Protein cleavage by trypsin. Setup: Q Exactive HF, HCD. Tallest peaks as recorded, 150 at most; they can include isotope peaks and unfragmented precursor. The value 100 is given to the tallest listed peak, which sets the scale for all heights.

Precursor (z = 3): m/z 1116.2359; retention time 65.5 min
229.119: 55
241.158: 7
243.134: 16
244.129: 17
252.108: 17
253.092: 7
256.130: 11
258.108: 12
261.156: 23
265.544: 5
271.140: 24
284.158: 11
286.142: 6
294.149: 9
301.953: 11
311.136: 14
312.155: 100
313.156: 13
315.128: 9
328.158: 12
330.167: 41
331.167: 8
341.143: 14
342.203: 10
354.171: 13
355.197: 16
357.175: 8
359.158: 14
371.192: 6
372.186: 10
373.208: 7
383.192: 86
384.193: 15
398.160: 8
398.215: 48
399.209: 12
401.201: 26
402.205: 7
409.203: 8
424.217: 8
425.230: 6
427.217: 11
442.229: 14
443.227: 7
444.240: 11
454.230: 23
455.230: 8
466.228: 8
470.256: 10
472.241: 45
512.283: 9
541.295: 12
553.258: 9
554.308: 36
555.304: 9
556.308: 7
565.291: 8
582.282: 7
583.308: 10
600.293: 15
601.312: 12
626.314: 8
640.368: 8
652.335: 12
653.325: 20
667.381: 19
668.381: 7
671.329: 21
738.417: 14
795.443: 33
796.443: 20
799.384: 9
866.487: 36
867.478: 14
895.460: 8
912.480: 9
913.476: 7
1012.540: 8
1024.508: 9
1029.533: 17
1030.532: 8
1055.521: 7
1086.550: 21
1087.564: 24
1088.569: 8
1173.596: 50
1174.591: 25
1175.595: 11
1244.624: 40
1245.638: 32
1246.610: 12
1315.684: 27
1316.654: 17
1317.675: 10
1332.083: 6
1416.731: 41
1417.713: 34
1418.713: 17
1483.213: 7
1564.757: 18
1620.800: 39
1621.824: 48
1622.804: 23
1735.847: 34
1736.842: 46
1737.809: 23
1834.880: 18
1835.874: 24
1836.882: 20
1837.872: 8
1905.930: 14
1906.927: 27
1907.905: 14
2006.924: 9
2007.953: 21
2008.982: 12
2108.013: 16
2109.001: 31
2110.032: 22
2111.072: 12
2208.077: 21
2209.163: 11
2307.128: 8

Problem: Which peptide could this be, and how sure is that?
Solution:
- DLTAAQAQIEVVTTAVN(+0.98)GFTAASGYAGALGVHNK (95%)

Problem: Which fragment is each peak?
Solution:
  229.12 b2
  243.13 internal IE
  244.13 y2-NH3
  252.11 internal HN
  261.16 y2
  271.14 internal AAQ
  312.16 b3-H2O
  313.16 b3-H2O isotope
  328.16 internal QAQ
  330.17 b3
  331.17 b3 isotope
  342.20 internal IEV
  371.19 internal QIE
  372.19 internal TAAQ
  373.21 a4
  383.19 b4-H2O
  384.19 b4-H2O isotope
  398.22 y3
  401.20 b4
  402.21 b4 isotope
  425.23 y9-NH3++
  442.23 internal AQIE
  444.24 a5
  454.23 b5-H2O
  455.23 b5-H2O isotope
  470.26 internal QIEV
  472.24 b5
  554.31 y5
  582.28 b6-H2O
  600.29 b6
  653.33 b7-H2O
  667.38 y6
  668.38 y6 isotope
  671.33 b7
  738.42 y7
  795.44 y8
  796.44 y8 isotope
  799.38 b8
  866.49 y9
  895.46 b9-NH3
  912.48 b9
  913.48 b9 isotope
  1012.54 y10-NH3
  1024.51 b10-NH3
  1029.53 y10
  1030.53 y10 isotope
  1086.55 y11
  1173.60 y12
  1174.59 y12 isotope
  1175.60 y12 2nd isotope
  1244.62 y13
  1245.64 y13 isotope
  1315.68 y14
  1416.73 y15
  1620.80 y17
  1735.85 y18
  1736.84 y18 isotope
  1834.88 y19
  1835.87 y19 isotope
  1836.88 y19 2nd isotope
  1837.87 y19 3rd isotope
  1905.93 y20
  1906.93 y20 isotope
  2108.01 y22
  2109.00 y22 isotope